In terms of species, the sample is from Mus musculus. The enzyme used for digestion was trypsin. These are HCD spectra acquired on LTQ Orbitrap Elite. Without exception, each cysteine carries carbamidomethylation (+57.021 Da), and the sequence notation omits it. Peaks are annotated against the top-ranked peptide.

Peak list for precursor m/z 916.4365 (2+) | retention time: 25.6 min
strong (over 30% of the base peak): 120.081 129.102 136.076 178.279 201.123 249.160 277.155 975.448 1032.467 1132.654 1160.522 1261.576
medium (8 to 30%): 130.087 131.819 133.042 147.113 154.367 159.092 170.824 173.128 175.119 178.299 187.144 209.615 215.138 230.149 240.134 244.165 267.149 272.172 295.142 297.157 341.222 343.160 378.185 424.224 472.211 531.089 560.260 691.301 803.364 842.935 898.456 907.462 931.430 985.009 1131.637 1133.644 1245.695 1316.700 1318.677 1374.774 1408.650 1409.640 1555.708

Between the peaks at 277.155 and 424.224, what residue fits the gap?
A gap of 147.069 fits phenylalanine (F), residue mass 147.068.

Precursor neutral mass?
Taking the proton mass 1.00728 off the m/z and then multiplying by 2 gives 1830.858 Da.

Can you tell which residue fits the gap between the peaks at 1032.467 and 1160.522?
A difference of 128.055 is observed; it matches glutamine (Q), residue mass 128.059.

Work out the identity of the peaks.
y1 +R (175.119), y2 +P (272.172), y4 +CQ (560.260), y5 +M (691.301), y8 +GNL (975.448), y9 +G (1032.467), y10 +Q (1160.522), y11 +T (1261.576), y12 +F (1408.650), y13 +F (1555.708), b2 +LY (277.155), b3 +F (424.224), a2 (249.160), internal FF-CO (267.149), internal FF (295.142), imm. F (120.081), imm. C(cam) (133.042), imm. Y (136.076)

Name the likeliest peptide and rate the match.
1. LYFFTQGGNLMCQPR, probability 99%

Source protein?
DCC-interacting protein 13-beta (Appl2, Q8K3G9), residues 300 to 314.

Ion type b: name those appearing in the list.
b2 and b3.

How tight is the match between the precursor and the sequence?
m/z (calc) = 916.4345; error = +2.1 ppm.